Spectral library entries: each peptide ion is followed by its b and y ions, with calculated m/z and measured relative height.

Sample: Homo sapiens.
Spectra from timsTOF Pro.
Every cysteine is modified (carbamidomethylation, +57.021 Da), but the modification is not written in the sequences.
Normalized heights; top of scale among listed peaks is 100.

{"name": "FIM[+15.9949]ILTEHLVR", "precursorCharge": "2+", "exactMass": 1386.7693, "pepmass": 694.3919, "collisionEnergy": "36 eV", "mz_array": [408.195, 754.421, 867.505, 735.411, 387.271, 524.330, 261.160, 521.279, 980.589, 653.373, 274.187, 1127.624, 1114.597, 634.363, 1001.512, 864.454], "intensity_array": [100.0, 68.1, 67.7, 28.8, 28.6, 24.8, 24.6, 24.2, 21.8, 21.4, 18.7, 10.5, 10.1, 6.0, 2.2, 2.0], "ann": ["b3", "y6", "y7", "b6", "y3", "y4", "b2", "b4", "y8", "y5", "y2", "y9", "b9", "b5", "b8", "b7"]}

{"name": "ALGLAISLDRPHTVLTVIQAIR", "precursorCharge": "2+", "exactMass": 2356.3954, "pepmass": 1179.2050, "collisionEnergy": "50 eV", "mz_array": [854.498, 242.150, 487.299, 1244.711, 1113.699, 355.234, 1010.599, 1347.811], "intensity_array": [100.0, 85.4, 68.8, 55.2, 52.1, 30.2, 28.1, 25.0], "ann": ["b9", "b3", "y4", "b12", "y10", "b4", "b10", "y12"]}

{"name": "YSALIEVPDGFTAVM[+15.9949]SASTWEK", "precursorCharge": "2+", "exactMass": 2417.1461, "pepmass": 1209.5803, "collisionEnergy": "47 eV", "mz_array": [677.350, 776.419, 808.384, 1373.641, 548.308, 1226.572, 435.224, 1192.589, 322.140, 462.235, 955.419, 1364.673, 1463.742, 721.352, 1642.742, 563.282, 1697.809, 650.314, 1054.487], "intensity_array": [100.0, 48.8, 47.0, 42.2, 41.0, 39.8, 38.0, 38.0, 25.9, 24.7, 24.1, 21.7, 18.7, 16.3, 13.3, 12.0, 6.6, 6.0, 6.0], "ann": ["b6", "b7", "y7", "y12", "b5", "y11", "b4", "b11", "b3", "y3", "y8", "b13", "b14", "y6", "y15", "y4", "b16", "y5", "y9"]}

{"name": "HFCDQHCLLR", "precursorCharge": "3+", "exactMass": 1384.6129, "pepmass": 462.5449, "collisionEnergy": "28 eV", "mz_array": [561.318, 560.192, 401.287, 413.158, 549.716, 624.784, 826.435, 493.174, 941.462, 285.135, 551.250, 698.377, 606.258, 471.235, 288.203, 825.310, 1101.493, 688.251], "intensity_array": [100.0, 61.7, 55.7, 55.7, 44.9, 43.1, 41.9, 35.3, 32.3, 27.5, 27.0, 25.8, 25.1, 22.8, 21.0, 19.2, 7.8, 7.2], "ann": ["y4", "b4", "y3", "b6 2+", "b8 2+", "y9 2+", "y6", "b7 2+", "y7", "b2", "y8 2+", "y5", "b9 2+", "y7 2+", "y2", "b6", "y8", "b5"]}

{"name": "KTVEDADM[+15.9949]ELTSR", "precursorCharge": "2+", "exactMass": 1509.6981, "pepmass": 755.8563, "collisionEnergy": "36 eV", "mz_array": [573.288, 458.261, 1053.452, 1249.562, 759.352, 363.199, 1182.494, 752.361, 938.425, 262.151, 605.325, 329.218, 867.388, 476.283, 1382.610], "intensity_array": [100.0, 92.0, 84.0, 80.0, 70.7, 68.0, 68.0, 66.7, 65.3, 64.0, 50.7, 37.3, 29.3, 14.7, 13.3], "ann": ["b5", "b4", "y9", "b11", "b7", "y3", "y10", "y6", "y8", "y2", "y5", "b3", "y7", "y4", "y12"]}

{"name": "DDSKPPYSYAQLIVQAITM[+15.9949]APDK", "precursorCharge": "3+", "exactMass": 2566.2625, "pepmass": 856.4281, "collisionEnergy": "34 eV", "mz_array": [678.313, 527.230, 1061.548, 996.010, 430.230, 683.320, 626.778, 791.397, 545.284, 803.357, 446.188, 990.492, 1105.046, 577.265, 1124.490, 789.396, 1089.561, 359.193, 839.448, 1252.548, 862.434, 888.944, 1365.632, 890.389, 1053.452, 1202.645, 739.862], "intensity_array": [100.0, 92.0, 84.1, 65.9, 62.7, 62.7, 57.1, 47.6, 42.1, 42.1, 41.3, 41.3, 39.7, 36.5, 36.5, 34.1, 33.3, 32.5, 32.5, 32.5, 21.4, 19.8, 19.0, 17.5, 16.7, 8.7, 7.9], "ann": ["y6", "b9 2+", "y19 2+", "b18 2+", "y4", "b12 2+", "b11 2+", "y7", "y10 2+", "b7", "b4", "y9", "b20 2+", "y5", "b10", "b14 2+", "y10", "y3", "y15 2+", "b11", "y8", "b16 2+", "b12", "b8", "b9", "y11", "b13 2+"]}

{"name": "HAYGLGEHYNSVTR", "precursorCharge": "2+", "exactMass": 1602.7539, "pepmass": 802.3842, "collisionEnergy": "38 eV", "mz_array": [739.373, 209.103, 462.267, 372.167, 728.336, 429.188, 542.272, 599.294, 865.395, 375.235, 1005.475, 1232.602, 1395.665, 876.432, 1062.496, 576.310, 1175.580, 1466.702, 1028.458], "intensity_array": [100.0, 89.8, 67.6, 59.3, 54.6, 53.7, 52.8, 52.8, 50.9, 50.0, 50.0, 49.1, 48.1, 35.2, 33.3, 31.5, 30.6, 25.9, 22.2], "ann": ["y6", "b2", "y4", "b3", "b7", "b4", "b5", "b6", "b8", "y3", "y8", "y11", "y12", "y7", "y9", "y5", "y10", "y13", "b9"]}

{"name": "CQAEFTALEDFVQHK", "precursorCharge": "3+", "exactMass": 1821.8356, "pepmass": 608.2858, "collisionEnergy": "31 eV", "mz_array": [511.299, 489.176, 594.306, 451.722, 636.245, 773.394, 360.134, 289.096, 284.172, 387.201, 658.367, 737.292, 902.437, 667.841, 1015.521, 808.329, 732.362, 1187.605, 508.264, 921.413, 1086.558, 412.230, 767.880], "intensity_array": [100.0, 89.2, 87.8, 83.1, 78.4, 66.9, 56.7, 55.4, 54.7, 54.7, 54.1, 53.4, 52.1, 49.3, 48.0, 46.6, 45.3, 37.2, 32.4, 30.4, 30.4, 28.4, 18.9], "ann": ["y4", "b4", "y10 2+", "y7 2+", "b5", "y6", "b3", "b2", "y2", "y6 2+", "y5", "b6", "y7", "y11 2+", "y8", "b7", "y12 2+", "y10", "y8 2+", "b8", "y9", "y3", "y13 2+"]}

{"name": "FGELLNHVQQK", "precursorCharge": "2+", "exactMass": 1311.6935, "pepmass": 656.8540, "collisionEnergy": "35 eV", "mz_array": [753.400, 447.224, 866.484, 205.097, 502.298, 639.357, 334.140, 403.230, 275.171, 560.308, 979.568, 1166.595, 910.478, 811.410, 1038.537, 1108.611, 1165.632], "intensity_array": [100.0, 73.3, 66.5, 55.1, 50.0, 49.1, 45.8, 40.3, 39.4, 24.6, 20.3, 19.9, 17.8, 16.5, 15.7, 14.4, 8.9], "ann": ["y6", "b4", "y7", "b2", "y4", "y5", "b3", "y3", "y2", "b5", "y8", "b10", "b8", "b7", "b9", "y9", "y10"]}

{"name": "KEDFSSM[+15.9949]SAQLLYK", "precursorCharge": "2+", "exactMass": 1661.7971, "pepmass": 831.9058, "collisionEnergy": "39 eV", "mz_array": [423.260, 310.176, 607.272, 1290.640, 999.409, 1143.571, 258.145, 373.172, 520.240, 969.507, 1405.667, 735.440, 1534.709, 536.344, 822.472, 1127.467, 1056.539], "intensity_array": [100.0, 71.9, 59.6, 42.5, 37.0, 35.6, 32.9, 32.9, 30.1, 25.3, 24.7, 21.9, 19.2, 15.8, 15.1, 14.4, 6.8], "ann": ["y3", "y2", "b5", "y11", "b9", "y10", "b2", "b3", "b4", "y8", "y12", "y6", "y13", "y4", "y7", "b10", "y9"]}

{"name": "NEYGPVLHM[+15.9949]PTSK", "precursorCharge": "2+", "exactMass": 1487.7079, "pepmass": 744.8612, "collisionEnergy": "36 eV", "mz_array": [407.156, 1025.545, 1082.566, 716.340, 464.178, 579.281, 244.093, 928.492, 432.245, 1245.630], "intensity_array": [100.0, 71.6, 56.8, 54.3, 53.1, 46.9, 45.7, 27.1, 14.8, 12.3], "ann": ["b3", "y9", "y10", "y6", "b4", "y5", "b2", "y8", "y4", "y11"]}

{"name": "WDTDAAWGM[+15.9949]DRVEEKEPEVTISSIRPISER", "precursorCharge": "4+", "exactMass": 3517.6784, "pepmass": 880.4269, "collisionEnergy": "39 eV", "mz_array": [856.963, 302.114, 792.441, 403.161, 589.225, 921.010, 660.262, 522.793, 985.531, 1099.587, 839.844, 710.801, 518.188, 968.413, 846.342, 903.363, 601.330, 679.394, 661.267], "intensity_array": [100.0, 96.3, 89.8, 56.9, 54.0, 54.0, 50.3, 49.6, 48.2, 46.0, 39.4, 35.8, 35.0, 26.3, 25.5, 25.5, 22.6, 16.8, 7.3], "ann": ["y15 2+", "b2", "y14 2+", "b3", "b5", "y16 2+", "b6", "y9 2+", "y17 2+", "y19 2+", "b14 2+", "b12 2+", "b4", "b16 2+", "b7", "b8", "y5", "y12 2+", "b11 2+"]}

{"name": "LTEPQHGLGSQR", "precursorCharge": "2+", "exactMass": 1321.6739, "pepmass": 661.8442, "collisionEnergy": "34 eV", "mz_array": [390.210, 754.395, 215.139, 617.337, 569.293, 447.231, 1108.549, 560.315, 979.507, 882.454, 706.352], "intensity_array": [100.0, 67.0, 61.5, 54.2, 48.6, 40.4, 38.5, 37.6, 32.1, 25.7, 9.2], "ann": ["y3", "y7", "b2", "y6", "b5", "y4", "y10", "y5", "y9", "y8", "b6"]}